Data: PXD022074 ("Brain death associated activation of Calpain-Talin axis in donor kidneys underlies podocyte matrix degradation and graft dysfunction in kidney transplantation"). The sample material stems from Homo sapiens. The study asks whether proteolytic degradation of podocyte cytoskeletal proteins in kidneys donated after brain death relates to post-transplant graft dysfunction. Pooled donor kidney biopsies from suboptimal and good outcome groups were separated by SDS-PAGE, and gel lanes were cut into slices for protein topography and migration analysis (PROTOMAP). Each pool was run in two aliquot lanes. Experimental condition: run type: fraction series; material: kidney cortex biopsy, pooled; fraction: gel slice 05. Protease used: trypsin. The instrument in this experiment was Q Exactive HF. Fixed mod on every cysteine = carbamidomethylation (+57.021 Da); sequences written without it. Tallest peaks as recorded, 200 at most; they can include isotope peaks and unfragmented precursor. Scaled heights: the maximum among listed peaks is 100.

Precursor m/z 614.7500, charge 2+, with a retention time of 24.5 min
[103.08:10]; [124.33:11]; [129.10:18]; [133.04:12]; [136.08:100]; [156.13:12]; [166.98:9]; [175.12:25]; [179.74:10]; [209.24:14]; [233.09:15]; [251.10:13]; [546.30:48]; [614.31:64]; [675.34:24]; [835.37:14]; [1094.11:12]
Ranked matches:
1. YDDCEGGSVAR (probable, 90%)
Modified residues: only the fixed ones
Chemical formula: C48H73N15O21S
Theoretical neutral mass: 1227.4826 Da
Error: +2.3 ppm
Measured neutral mass: 1227.485 Da
Order taken from the database: Y1-D3, G6-A10
Fragment ions: {"175.12": "y1", "546.30": "y6", "675.34": "y7", "835.37": "y8", "251.10": "a2", "133.04": "imm(C(cam))", "136.08": "imm(Y)"}